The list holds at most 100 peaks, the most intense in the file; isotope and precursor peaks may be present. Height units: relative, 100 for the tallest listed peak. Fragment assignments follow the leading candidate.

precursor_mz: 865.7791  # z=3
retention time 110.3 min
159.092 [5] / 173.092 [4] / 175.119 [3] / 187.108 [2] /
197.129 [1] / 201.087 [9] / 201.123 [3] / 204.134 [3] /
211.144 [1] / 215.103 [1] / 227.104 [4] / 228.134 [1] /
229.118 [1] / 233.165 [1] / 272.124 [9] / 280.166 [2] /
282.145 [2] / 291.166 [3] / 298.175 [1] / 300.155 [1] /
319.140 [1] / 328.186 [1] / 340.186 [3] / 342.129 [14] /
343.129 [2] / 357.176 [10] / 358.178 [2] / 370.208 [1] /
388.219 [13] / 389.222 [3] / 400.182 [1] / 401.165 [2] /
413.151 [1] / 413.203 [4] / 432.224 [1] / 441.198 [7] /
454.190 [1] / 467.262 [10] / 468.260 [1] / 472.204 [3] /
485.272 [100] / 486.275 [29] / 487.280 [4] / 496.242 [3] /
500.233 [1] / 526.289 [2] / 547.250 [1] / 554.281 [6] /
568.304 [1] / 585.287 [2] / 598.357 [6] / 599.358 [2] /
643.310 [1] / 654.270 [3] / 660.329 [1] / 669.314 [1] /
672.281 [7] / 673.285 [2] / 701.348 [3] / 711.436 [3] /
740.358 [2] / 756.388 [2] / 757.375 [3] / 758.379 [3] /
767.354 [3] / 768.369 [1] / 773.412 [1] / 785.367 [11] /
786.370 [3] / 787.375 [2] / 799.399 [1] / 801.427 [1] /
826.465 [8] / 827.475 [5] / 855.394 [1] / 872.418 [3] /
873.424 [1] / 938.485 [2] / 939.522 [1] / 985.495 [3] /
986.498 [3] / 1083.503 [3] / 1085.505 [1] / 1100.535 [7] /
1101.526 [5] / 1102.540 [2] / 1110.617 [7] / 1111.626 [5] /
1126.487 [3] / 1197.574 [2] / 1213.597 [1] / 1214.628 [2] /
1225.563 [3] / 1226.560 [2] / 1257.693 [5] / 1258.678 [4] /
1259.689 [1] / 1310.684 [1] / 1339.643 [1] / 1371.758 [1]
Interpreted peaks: a2 at 173.092, y2-NH3 at 187.108, b2 at 201.087, internal LD-CO at 201.123, y2 at 204.134, internal LP at 211.144, internal DV at 215.103, internal PE at 227.104, internal NL at 228.134, internal LD at 229.118, b3 at 272.124, internal PPS at 282.145, y3 at 291.166, internal ALD at 300.155, internal FGN at 319.140, internal DVL at 328.186, internal LPE at 340.186, internal PED at 342.129, y4-H2O at 370.208, y4 at 388.219, y4 isotope at 389.222, internal GNLD at 400.182, internal LDDG at 401.165, internal LFGN at 432.224, internal PEDV at 441.198, y5-H2O at 467.262, y5 at 485.272, y5 isotope at 486.275, y5 2nd isotope at 487.280, b5 at 500.233, internal PEDVL at 554.281, y6 at 598.357, y6 isotope at 599.358, b7-H2O at 654.270, b7 at 672.281, b7 isotope at 673.285, internal PEDVLF at 701.348, y7 at 711.436, a8 at 757.375, b8-H2O at 767.354, b8 at 785.367, b8 isotope at 786.370, b8 2nd isotope at 787.375, y8 at 826.465, y8 isotope at 827.475, y11 at 1110.617, y11 isotope at 1111.626, b11 at 1126.487, b12 at 1225.563, b12 isotope at 1226.560, y12 at 1257.693
Candidate: AEALDDGLPEDVLFGNLDLLPPSGK
Conf.: 99%
Formula: C116H183N27O40; Calculated mass: 2594.3116 Da; Precursor error: +1.5 ppm; Matched intensity: 75%; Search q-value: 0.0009

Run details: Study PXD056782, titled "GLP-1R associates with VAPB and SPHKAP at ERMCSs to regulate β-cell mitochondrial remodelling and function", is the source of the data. Organism: Rattus norvegicus. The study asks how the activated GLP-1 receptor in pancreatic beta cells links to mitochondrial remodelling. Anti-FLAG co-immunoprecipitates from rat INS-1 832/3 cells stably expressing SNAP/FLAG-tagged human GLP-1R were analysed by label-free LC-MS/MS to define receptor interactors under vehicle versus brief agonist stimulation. Experimental condition: material: beta cell line (insulinoma cells); extract: anti-FLAG co-immunoprecipitate, on-bead tryptic digest. The protease here was trypsin. The instrument was Q Exactive, and the fragmentation method was HCD.